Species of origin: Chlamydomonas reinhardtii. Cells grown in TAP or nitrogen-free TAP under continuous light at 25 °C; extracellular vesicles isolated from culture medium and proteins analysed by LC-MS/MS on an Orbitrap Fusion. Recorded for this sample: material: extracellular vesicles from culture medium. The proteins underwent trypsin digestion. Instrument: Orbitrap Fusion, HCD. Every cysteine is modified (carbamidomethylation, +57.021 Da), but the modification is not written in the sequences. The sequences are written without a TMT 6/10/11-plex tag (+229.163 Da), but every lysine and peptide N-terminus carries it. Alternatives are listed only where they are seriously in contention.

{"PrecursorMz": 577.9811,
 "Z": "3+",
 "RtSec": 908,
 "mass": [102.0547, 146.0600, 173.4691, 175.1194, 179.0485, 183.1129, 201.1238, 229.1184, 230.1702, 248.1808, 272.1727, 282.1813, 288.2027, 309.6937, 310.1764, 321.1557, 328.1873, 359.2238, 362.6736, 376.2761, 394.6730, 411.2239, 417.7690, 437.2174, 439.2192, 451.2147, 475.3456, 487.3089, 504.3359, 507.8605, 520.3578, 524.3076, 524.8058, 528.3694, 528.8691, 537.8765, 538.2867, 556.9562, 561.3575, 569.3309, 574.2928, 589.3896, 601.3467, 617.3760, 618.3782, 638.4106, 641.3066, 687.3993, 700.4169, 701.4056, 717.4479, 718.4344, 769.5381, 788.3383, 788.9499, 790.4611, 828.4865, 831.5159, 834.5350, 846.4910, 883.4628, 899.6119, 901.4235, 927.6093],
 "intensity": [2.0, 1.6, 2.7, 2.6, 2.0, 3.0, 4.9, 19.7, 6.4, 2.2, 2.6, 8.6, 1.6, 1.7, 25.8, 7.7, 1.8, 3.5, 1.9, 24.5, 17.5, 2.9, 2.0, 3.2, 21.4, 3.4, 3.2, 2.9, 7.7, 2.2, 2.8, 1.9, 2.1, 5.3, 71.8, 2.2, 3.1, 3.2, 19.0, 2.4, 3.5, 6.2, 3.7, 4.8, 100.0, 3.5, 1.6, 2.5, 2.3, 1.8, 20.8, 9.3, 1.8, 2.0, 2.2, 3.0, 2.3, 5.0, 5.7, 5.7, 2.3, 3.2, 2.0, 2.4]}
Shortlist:
  HCNM[+15.9949]ILENVK (confident)
Modifications: oxidation on M4; Chemical formula: C68[13C]8H128N18[15N]2O21S2; Backbone bonds with an ion: 7 of 9; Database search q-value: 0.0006; Taxon: Chlamydomonas reinhardtii; Precursor neutral mass: 1730.921 Da; Order taken from the database: H1-N3
Peak assignments: 376.2761 y1, 475.3456 y2, 589.3896 y3, 718.4344 y4, 831.5159 y5, 641.3066 b3, 321.1557 b3^2, 788.3383 b4, 394.6730 b4^2, 901.4235 b5, 451.2147 b5^2, 700.4169 y4-H2O, 701.4056 y4-NH3, 102.0547 imm. E, 230.1702 intact tag